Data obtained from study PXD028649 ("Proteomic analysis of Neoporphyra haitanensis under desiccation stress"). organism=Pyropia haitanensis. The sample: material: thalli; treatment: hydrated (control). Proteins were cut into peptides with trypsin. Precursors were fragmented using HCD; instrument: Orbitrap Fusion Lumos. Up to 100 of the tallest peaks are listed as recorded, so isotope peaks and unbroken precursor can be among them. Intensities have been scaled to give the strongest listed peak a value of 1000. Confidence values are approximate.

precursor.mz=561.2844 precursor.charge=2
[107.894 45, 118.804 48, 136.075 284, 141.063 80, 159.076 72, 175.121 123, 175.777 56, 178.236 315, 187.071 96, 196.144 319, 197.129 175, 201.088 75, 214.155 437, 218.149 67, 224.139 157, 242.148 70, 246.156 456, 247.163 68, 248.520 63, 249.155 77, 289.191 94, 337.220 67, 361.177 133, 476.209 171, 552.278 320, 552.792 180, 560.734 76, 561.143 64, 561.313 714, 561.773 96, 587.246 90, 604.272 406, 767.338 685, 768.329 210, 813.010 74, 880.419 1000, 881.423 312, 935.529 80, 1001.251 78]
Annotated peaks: imm(Y) 136.075 | internal-DA-CO 159.076 | y1+ 175.121 | internal-DA 187.071 | a2+ 214.155 | b2-H2O+ 224.139 | b2+ 242.148 | y2+ 246.156 | b3-H2O+ 337.220 | y3+ 361.177 | y4+ 476.209 | p-H2O++ 552.278 | y5-NH3+ 587.246 | y5+ 604.272 | y6+ 767.338 | y7+ 880.419 | y7+ 13C 881.423
Candidate sequences:
1) QILYQDDAR [99%]
Mods: none; Chemical formula: C48H76N14O17; Monoisotopic mass: 1120.5513 Da; Error: +2.6 ppm; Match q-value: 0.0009; Neutral mass: 1120.554 Da; Order not shown by the fragments: Q1-I2